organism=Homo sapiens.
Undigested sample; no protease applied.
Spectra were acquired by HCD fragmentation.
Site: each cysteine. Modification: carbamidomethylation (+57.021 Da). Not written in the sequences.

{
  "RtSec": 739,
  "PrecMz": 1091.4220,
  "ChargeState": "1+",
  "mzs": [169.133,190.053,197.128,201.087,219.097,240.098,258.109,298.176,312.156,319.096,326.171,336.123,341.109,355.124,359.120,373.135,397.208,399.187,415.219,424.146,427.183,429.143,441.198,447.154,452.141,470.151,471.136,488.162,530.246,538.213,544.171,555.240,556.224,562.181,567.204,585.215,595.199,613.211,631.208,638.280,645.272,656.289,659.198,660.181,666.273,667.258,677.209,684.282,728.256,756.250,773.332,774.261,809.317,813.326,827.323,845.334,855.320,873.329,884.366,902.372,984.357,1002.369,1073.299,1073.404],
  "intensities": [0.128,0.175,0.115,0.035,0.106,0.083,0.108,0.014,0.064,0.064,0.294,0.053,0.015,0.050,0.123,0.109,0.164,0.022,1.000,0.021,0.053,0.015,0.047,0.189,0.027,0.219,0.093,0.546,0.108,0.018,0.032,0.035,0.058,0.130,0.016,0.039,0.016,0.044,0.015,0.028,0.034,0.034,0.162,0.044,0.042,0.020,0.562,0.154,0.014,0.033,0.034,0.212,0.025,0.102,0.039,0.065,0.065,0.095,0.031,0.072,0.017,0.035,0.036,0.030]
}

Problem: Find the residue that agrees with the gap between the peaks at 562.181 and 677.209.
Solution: Taking the difference yields 115.028, in agreement with aspartate (D), residue mass 115.027.

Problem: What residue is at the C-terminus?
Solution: A = alanine.

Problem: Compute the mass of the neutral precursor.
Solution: 1090.415 Da, calculated as (m/z − 1.00728) × 1.

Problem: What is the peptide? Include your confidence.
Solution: [+42.0106]-M[+15.9949]EQDDPVEA - near certain, 99%

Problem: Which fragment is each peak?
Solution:
219.097  y2 +EA
415.219  y4 +PV
530.246  y5 +D
645.272  y6 +D
773.332  y7 +Q
902.372  y8 +E
190.053  b1 +[+42.0106]-M[+15.9949]
319.096  b2 +E
447.154  b3 +Q
562.181  b4 +D
677.209  b5 +D
774.261  b6 +P
873.329  b7 +V
1002.369  b8 +E
201.087  y2-H2O
397.208  y4-H2O
884.366  y8-H2O
544.171  b4-H2O
613.211  b5-CH4SO
659.198  b5-H2O
660.181  b5-NH3
756.250  b6-H2O
855.320  b7-H2O
984.357  b8-H2O
845.334  a7
1073.404  prec-H2O
169.133  internal PV-CO
197.128  internal PV
240.098  internal EQ-H2O
258.109  internal EQ
312.156  internal DPV
326.171  internal PVE
355.124  internal EQD-H2O
359.120  internal QDD
373.135  internal EQD
427.183  internal DDPV
441.198  internal DPVE
488.162  internal EQDD

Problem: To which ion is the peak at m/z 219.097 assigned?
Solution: The peak at m/z 219.097 belongs to y2, i.e. the last 2 residues (EA), charge 1+.

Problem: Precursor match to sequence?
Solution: We calculate m/z 1091.4197, so the error is +2.1 ppm.